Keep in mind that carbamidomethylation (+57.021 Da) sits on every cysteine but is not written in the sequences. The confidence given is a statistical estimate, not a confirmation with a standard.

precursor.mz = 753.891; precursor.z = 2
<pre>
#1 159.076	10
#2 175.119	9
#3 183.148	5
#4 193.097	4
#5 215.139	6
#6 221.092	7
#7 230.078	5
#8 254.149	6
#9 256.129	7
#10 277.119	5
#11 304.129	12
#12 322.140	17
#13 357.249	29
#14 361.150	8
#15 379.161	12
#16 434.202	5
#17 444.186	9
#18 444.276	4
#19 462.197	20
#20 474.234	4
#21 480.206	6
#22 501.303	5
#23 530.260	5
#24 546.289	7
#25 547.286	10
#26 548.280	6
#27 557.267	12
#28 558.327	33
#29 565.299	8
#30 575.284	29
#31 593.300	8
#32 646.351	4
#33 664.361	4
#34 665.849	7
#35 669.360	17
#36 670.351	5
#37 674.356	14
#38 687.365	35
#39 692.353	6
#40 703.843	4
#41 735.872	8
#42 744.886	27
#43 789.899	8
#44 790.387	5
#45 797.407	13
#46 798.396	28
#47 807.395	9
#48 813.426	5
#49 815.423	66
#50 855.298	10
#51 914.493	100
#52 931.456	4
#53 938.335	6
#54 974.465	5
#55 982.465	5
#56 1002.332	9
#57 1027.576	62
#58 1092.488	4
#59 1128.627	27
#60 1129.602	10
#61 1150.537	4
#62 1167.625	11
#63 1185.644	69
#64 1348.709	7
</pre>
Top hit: TGYGTLVQEGGSPIK (firm, 99%)
PTMs: none
Formula: C66H107N17O23
Theoretical neutral mass: 1505.7726 Da
Bond coverage: 11 of 14
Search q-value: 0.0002
Specificity: one end was not made by the enzyme
Stretches of unproven order: T1-G2, P13-K15
Labelled peaks:
<pre>
#1 159.076	10 b2
#2 175.119	9 none
#3 183.148	5 none
#4 193.097	4 internal GY-28
#5 215.139	6 internal TL
#6 221.092	7 internal GY
#7 230.078	5 none
#8 254.149	6 none
#9 256.129	7 none
#10 277.119	5 none
#11 304.129	12 b3-18
#12 322.140	17 b3
#13 357.249	29 y3
#14 361.150	8 b4-18
#15 379.161	12 b4
#16 434.202	5 none
#17 444.186	9 none
#18 444.276	4 y4
#19 462.197	20 b5-18
#20 474.234	4 none
#21 480.206	6 b5
#22 501.303	5 y5
#23 530.260	5 none
#24 546.289	7 none
#25 547.286	10 none
#26 548.280	6 none
#27 557.267	12 none
#28 558.327	33 y6
#29 565.299	8 a6
#30 575.284	29 b6-18
#31 593.300	8 b6
#32 646.351	4 none
#33 664.361	4 a7
#34 665.849	7 y13-18^2
#35 669.360	17 y7-18
#36 670.351	5 none
#37 674.356	14 b7-18
#38 687.365	35 y7
#39 692.353	6 b7
#40 703.843	4 none
#41 735.872	8 none
#42 744.886	27 p-18^2
#43 789.899	8 none
#44 790.387	5 none
#45 797.407	13 y8-18
#46 798.396	28 y8-17
#47 807.395	9 none
#48 813.426	5 none
#49 815.423	66 y8
#50 855.298	10 none
#51 914.493	100 y9
#52 931.456	4 b9-18
#53 938.335	6 none
#54 974.465	5 none
#55 982.465	5 none
#56 1002.332	9 none
#57 1027.576	62 y10
#58 1092.488	4 none
#59 1128.627	27 y11
#60 1129.602	10 none
#61 1150.537	4 b12
#62 1167.625	11 y12-18
#63 1185.644	69 y12
#64 1348.709	7 y13
</pre>

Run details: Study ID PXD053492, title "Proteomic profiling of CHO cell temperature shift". Sample species: Cricetulus griseus. Conditions of this sample: strain: CHO-K1 (monoclonal antibody producing); material: cells; medium: SFM-II; treatment: temperature shift to 31 °C. Proteins were proteolysed with trypsin. The fragmentation method was HCD, and the measurements were made on Orbitrap Eclipse.